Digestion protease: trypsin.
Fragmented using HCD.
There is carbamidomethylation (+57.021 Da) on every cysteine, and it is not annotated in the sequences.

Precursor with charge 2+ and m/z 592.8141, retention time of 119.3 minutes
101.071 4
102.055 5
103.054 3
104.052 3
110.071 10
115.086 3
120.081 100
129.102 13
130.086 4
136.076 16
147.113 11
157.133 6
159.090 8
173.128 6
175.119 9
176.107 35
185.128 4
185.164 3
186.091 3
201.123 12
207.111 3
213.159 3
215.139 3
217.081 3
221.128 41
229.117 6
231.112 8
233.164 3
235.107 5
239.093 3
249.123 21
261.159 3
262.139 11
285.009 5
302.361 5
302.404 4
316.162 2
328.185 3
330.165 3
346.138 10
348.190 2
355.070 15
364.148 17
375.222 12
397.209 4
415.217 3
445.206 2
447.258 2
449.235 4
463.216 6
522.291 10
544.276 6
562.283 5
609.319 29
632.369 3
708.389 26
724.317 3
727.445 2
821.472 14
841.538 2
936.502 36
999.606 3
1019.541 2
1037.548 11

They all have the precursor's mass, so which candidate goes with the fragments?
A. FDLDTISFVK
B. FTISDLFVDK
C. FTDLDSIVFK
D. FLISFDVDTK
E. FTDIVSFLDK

It is E, FTDIVSFLDK. The b and y ions that match come to 2 for A, 6 for B, 7 for C, 3 for D and 11 for E.

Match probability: 99%
Ions assigned: imm(F) = 120.08, y1-H2O = 129.10, y1-NH3 = 130.09, y1 = 147.11, IV-CO internal = 185.16, DI-CO internal = 201.12, SF-CO internal = 207.11, IV internal = 213.16, TD internal = 217.08, a2 = 221.13, DI internal = 229.12, b2-H2O = 231.11, FL-CO internal = 233.16, SF internal = 235.11, b2 = 249.12, FL internal = 261.16, y2 = 262.14, DIV internal = 328.19, TDI internal = 330.17, b3-H2O = 346.14, SFL internal = 348.19, b3 = 364.15, y3 = 375.22, DIVS internal = 415.22, IVSF internal = 447.26, SFLD internal = 463.22, y4 = 522.29, y5 = 609.32, y6 = 708.39, y7 = 821.47, y8 = 936.50, y9-H2O = 1019.54, y9 = 1037.55